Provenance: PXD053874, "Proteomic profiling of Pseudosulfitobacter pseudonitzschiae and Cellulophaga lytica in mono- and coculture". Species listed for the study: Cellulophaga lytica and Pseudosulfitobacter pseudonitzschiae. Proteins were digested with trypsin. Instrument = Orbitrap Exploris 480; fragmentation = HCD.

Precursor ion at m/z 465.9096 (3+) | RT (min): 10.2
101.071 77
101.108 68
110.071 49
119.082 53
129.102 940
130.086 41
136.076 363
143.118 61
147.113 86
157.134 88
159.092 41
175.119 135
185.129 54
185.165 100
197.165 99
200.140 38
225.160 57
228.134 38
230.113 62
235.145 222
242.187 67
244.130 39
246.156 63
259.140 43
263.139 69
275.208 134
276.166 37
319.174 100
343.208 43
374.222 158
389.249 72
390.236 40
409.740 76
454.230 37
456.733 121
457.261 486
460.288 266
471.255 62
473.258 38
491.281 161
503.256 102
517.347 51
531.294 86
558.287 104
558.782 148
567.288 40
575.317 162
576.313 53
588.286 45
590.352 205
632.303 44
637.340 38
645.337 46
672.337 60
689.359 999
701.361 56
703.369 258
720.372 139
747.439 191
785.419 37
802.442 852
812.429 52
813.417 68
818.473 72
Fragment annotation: 147.113 y1+, 275.208 y2+, 390.236 y3+, 491.281 y4+, 590.352 y5+, 503.256 y9++, 567.288 y10++, 263.139 b2+, 129.102 y1-H2O+, 130.086 y1-NH3+, 558.287 y10-H2O++, 558.782 y10-NH3++, 235.145 a2+, 101.071 Imm-Q, 101.108 Imm-K, 136.076 Imm-Y
Proposed peptides:
1. YVQNDSVVTDKK (confidence 0.99)
PTMs: none | Calculated monoisotopic mass: 1394.7042 Da | Explained intensity: 32% | Backbone bonds with an ion: 7 of 11 | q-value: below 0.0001 | Protein: Carbamoyl-phosphate synthase, large subunit (Celly_0164, F0RGH4) | Protein positions: 558-569 | Protein's organism: Cellulophaga lytica
Further peaks fit a co-eluting peptide: KLNDAITR (2+, m/z 465.77): 175.119 y1+, 242.187 b2+, 276.166 y2+, 389.249 y3+, 460.288 y4+, 471.255 b4+, 575.317 y5+, 689.359 y6+, 802.442 y7+